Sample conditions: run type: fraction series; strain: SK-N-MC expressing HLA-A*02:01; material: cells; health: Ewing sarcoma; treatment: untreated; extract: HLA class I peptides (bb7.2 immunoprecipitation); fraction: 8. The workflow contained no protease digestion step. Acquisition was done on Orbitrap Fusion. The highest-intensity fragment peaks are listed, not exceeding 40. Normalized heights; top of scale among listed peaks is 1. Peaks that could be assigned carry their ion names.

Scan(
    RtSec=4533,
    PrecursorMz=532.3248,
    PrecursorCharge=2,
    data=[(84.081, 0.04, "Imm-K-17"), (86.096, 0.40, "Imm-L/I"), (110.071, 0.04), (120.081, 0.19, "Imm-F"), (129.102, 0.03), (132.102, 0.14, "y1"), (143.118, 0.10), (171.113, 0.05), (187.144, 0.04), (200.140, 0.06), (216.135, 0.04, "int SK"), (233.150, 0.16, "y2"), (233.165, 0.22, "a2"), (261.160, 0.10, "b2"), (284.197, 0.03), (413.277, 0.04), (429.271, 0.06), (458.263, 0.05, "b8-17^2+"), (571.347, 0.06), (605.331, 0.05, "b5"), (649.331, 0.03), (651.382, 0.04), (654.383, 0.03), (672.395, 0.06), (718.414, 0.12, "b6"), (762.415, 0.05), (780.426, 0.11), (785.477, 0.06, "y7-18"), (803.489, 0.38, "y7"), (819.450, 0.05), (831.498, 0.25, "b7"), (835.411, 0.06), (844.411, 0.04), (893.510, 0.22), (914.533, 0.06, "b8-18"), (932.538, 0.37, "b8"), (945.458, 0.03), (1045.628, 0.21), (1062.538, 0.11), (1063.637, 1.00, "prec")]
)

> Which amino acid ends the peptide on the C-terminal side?
Leucine or isoleucine, L/I.

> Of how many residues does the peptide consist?
Its length is 9 residues.

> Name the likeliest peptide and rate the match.
1. FISKEILTI (very high, 99%)